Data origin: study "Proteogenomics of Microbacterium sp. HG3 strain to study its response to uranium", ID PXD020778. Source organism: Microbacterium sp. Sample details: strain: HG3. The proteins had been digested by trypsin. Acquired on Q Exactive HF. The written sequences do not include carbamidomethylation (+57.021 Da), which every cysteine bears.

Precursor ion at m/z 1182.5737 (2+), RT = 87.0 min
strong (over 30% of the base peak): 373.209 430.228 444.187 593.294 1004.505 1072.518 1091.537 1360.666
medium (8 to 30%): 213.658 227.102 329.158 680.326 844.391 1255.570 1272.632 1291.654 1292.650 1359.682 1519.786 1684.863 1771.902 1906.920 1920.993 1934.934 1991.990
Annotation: y_3 at 373.209, y_4 at 430.228, y_5 at 593.294, y_6 at 680.326, y_9 at 1004.505, y_10 at 1091.537, y_12 at 1291.654, y_14 at 1519.786, b_3 at 329.158, b_4 at 444.187, b_7 at 844.391, b_9 at 1072.518, b_11 at 1272.632, int(PE) at 227.102, y_12 13C at 1292.650
Possible identities:
  RGDDWTILDTVSPNLSYGPEK as its M+1 isotope (probable)
Modified residues: none
Monoisotopic mass: 2362.1441 Da
Cleavages seen: 10 of 20
From protein: Argininosuccinate synthase (argG, A0ACD4B6H0)
Measured neutral mass: 2363.133 Da (M+1 peak)
Residues whose order the peaks leave open: R1-D3, W5-I7, L8-D9, T10-V11, P13-L15, P19-K21